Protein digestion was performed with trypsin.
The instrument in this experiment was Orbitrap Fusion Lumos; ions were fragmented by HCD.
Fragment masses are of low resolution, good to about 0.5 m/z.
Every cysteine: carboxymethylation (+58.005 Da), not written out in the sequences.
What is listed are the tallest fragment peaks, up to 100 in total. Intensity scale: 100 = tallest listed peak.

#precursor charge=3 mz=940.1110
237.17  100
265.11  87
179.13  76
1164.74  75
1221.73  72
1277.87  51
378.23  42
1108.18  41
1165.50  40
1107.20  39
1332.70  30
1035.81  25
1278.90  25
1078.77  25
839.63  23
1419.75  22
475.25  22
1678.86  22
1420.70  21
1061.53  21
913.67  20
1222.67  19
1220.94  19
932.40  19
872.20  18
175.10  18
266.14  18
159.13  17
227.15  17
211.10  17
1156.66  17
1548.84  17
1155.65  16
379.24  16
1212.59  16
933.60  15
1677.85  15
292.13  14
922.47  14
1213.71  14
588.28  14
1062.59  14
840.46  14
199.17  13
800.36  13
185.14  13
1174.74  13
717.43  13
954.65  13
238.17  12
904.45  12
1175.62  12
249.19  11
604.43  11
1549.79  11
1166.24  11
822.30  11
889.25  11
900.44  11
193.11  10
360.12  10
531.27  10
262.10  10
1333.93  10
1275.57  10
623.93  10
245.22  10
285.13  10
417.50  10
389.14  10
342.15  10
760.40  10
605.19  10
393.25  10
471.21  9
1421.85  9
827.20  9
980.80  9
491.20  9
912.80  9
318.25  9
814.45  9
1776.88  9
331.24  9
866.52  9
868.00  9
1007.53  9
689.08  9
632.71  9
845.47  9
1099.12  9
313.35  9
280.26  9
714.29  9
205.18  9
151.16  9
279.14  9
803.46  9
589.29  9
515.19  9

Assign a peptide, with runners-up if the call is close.
TYLLDGSCMVEESGTLESQLEATKR (prob. 99%)

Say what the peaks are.
175.10: y1, 237.17: a2, 265.11: b2, 378.23: b3, 475.25: y4, 491.20: b4, 531.27: y9^2+, 604.43: y5, 717.43: y6, 839.63: y15^2+, 845.47: y7, 889.25: y16^2+, 932.40: y8, 954.65: y17^2+, 1061.53: y9, 1062.59: y9 iso1, 1078.77: y19^2+, 1107.20: y20^2+, 1108.18: b20^2+, 1156.66: y10-H2O, 1164.74: y21^2+, 1174.74: y10, 1175.62: y10 iso1, 1275.57: y11, 1277.87: y23^2+, 1332.70: y12, 1419.75: y13, 1420.70: y13 iso1, 1548.84: y14, 1549.79: y14 iso1, 1677.85: y15, 1776.88: y16

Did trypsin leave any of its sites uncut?
1, namely after K24.